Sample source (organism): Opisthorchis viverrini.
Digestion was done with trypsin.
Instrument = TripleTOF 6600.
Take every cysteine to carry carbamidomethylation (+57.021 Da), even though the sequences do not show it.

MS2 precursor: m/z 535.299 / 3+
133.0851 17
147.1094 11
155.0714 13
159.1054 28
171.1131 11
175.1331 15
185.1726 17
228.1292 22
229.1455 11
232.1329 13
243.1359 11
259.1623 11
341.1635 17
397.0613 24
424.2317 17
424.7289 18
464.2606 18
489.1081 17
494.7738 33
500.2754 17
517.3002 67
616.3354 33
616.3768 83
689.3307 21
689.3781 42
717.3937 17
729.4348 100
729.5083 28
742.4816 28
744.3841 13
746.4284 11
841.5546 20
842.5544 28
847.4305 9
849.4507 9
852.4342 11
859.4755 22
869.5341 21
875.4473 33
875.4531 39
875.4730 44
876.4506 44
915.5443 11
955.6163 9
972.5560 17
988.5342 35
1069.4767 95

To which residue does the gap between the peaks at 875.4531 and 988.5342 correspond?
Peak-to-peak difference 113.0811; matches leucine or isoleucine (L/I), residue mass 113.0841.

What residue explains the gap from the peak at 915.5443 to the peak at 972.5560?
The gap is 57.0117, which matches glycine (G), residue mass 57.0215.

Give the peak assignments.
y1 = 147.1094 | y4 2+ = 259.1623 | internal PGW = 341.1635 | b4 = 464.2606 | b9 2+ = 494.7738 | y4-NH3 = 500.2754 | y4 = 517.3002 | y5 = 616.3768 | b7 = 689.3781 | y6 = 729.4348 | b8 = 875.4531 | y7 = 915.5443 | y8 = 972.5560 | b9 = 988.5342

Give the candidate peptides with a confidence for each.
{"NVHLAPGWLVQLEK": "very high"}

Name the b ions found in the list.
b4, b7, b8 and b9.